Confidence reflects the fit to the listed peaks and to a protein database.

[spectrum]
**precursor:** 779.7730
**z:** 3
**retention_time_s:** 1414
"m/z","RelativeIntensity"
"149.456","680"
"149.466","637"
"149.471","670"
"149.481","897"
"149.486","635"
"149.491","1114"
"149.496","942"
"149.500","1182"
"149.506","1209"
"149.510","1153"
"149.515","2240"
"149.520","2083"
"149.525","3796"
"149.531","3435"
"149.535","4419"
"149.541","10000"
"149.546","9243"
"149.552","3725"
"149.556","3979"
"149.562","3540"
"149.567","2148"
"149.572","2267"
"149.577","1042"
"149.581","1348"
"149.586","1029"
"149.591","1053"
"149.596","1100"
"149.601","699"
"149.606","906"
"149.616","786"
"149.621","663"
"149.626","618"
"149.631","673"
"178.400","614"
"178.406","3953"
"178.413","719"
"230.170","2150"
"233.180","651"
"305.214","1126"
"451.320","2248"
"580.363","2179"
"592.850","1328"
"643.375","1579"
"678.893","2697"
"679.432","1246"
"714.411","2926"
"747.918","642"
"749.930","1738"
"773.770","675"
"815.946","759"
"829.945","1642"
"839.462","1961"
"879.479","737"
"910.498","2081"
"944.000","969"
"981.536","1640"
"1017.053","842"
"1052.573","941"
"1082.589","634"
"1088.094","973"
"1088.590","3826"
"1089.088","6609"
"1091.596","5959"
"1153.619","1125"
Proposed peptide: (tmtpro)-GFNK(tmtpro)ETAAAC(cam)VEK(tmtpro)
Probability correct: 99%
Formula: C84[13C]21H172N20[15N]6O30S
Calculated monoisotopic mass: 2336.2980 Da
Precursor mass error: -0.4 ppm
Share of listed intensity explained: 23%
Cleavages seen: 8 of 12
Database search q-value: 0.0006
Organism: Homo sapiens
Neutral mass: 2336.297 Da
Labelled peaks: {"y1": 451.32, "y2": 580.36, "y3": 679.43, "y4": 839.46, "y5": 910.50, "y6": 981.54, "y7": 1052.57, "y8": 1153.62, "b5^2": 592.85, "b6^2": 643.38, "b7^2": 678.89, "b8^2": 714.41, "b9^2": 749.93, "b10^2": 829.95, "b11^2": 879.48, "b12^2": 944.00, "precursor-18^3": 773.77, "whole tag": 305.21}

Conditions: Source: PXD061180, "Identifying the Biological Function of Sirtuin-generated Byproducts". The biological source of the sample is Homo sapiens. Recorded for this sample: strain: HCT116; material: cell lysate; extract: soluble fraction after 48-58 °C heat gradient; multiplexed treatments: water control, O-acetyl-ADP-ribose, ADP-ribose, nicotinamide, NAD, AMP (1 mM each). Enzyme: trypsin. Run on Orbitrap Fusion Lumos, fragmented with HCD.